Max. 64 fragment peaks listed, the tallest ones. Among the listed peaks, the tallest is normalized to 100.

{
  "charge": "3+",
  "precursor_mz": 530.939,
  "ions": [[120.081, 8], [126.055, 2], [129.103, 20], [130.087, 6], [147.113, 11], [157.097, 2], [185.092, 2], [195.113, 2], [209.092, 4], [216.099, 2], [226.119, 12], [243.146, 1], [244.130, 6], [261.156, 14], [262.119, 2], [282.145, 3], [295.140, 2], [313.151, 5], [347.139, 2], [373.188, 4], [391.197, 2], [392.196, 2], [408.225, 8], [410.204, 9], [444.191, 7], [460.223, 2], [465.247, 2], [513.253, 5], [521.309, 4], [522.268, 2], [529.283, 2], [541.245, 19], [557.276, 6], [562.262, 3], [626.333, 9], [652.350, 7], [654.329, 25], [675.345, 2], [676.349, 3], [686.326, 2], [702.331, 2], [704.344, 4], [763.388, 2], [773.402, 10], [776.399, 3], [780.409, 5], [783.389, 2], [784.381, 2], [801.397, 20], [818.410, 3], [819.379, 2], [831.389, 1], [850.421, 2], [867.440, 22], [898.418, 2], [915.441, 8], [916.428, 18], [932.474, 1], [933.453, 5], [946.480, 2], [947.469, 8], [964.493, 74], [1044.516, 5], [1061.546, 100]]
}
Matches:
1. LTEKDDLTLDNWK: 0.80
2. LTEKDDLTLDWNK: 0.10
These differ by one swap of neighbours.
Precursor neutral mass: 1589.795 Da
Peak assignments under the best match:
129.103 y1-H2O
130.087 y1-NH3
147.113 y1
562.262 y4
675.345 y5
702.331 b6
776.399 y6

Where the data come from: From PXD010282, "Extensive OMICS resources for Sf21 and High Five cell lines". Species listed for the study: Spodoptera frugiperda and Trichoplusia ni. Experimental condition: strain: High Five; material: cells; extract: tryptic peptides, high pH reversed-phase prefractionated; method: MaxQuant Andromeda peak list, HCD FTMS. The digesting enzyme was trypsin. Charge deconvolution was applied to those fragments whose charge was readable.